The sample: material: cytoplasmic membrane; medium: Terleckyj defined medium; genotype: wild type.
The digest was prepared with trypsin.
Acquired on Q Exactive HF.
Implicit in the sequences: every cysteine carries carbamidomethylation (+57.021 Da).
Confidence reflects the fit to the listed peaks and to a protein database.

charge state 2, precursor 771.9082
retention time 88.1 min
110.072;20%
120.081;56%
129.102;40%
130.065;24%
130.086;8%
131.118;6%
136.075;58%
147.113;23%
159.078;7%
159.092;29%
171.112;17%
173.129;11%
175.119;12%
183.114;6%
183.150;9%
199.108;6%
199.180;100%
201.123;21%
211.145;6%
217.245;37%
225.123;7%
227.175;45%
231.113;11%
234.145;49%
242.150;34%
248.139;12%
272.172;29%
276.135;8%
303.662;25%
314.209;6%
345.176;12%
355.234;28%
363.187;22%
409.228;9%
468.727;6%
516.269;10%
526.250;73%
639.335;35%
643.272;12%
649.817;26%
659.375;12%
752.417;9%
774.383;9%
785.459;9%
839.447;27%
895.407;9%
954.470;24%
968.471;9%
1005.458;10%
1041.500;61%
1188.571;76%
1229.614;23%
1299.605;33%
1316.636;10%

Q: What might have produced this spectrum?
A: ILQFSDSLLYESK (0.99)

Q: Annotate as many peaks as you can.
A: 120.08 imm(F), 129.10 y1-H2O, 130.09 y1-NH3, 136.08 imm(Y), 147.11 y1, 173.13 SL-CO internal, 183.11 SL-H2O internal, 199.18 a2, 201.12 SL internal, 227.18 b2, 234.15 y2, 242.15 LQ internal, 248.14 QF-CO internal, 276.14 QF internal, 314.21 SLL internal, 345.18 y3-H2O, 355.23 b3, 363.19 y3, 526.25 y4, 639.34 y5, 649.82 y11-H2O^2+, 752.42 y6, 839.45 y7, 954.47 y8, 1041.50 y9, 1188.57 y10, 1299.61 y11-NH3, 1316.64 y11

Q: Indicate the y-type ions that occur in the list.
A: y1, y2, y3, y4, y5, y6, y7, y8, y9, y10 and y11.

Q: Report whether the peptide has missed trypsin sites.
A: Count: 0.